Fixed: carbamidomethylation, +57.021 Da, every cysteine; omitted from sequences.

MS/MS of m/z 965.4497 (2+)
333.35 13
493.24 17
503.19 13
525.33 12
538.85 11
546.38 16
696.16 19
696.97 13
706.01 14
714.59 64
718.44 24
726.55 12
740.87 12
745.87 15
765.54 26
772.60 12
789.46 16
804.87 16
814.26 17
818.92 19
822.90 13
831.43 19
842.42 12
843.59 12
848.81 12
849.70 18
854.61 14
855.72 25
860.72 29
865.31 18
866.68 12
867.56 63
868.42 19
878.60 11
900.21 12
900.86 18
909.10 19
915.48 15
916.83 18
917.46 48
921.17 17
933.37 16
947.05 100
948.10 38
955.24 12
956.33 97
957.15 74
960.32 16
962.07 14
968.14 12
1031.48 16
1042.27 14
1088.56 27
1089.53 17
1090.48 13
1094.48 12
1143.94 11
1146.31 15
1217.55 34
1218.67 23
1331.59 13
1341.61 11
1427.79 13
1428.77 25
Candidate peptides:
#1 GETNTPIEGNQAGDAAASAR	90%
PTMs: none; Formula: C76H124N26O33; Error: +1.3 ppm; Intensity explained: 31%; Backbone bonds with an ion: 9 of 19; Taxon: Homo sapiens; Precursor neutral mass: 1928.885 Da; Termini: one end was not made by the enzyme; Stretches of unproven order: G1-T5, P6-I7, G13-D14, S18-R20
Peak assignments:
| m/z | ion |
|---|---|
| 333.35 | y3 |
| 503.19 | b5 |
| 546.38 | y6 |
| 714.59 | y15(2+) |
| 718.44 | y8 |
| 789.46 | y9 |
| 842.42 | b8 |
| 917.46 | y10 |
| 956.33 | precursor-H2O(2+) |
| 1031.48 | y11 |
| 1088.56 | y12 |
| 1089.53 | y12 13C |
| 1217.55 | y13 |
| 1218.67 | y13 13C |
| 1427.79 | y15 |

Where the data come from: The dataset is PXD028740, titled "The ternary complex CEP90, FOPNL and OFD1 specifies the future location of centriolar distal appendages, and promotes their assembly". Biological source: Homo sapiens. Recorded for this sample: strain: HEK293 Flp-In T-REx; material: centrosome-nucleus complexes; extract: streptavidin pull-down (BioID). The protein sample was treated with trypsin for digestion. Setup: Orbitrap Fusion, CID. Fragment m/z values are accurate only to about 0.5.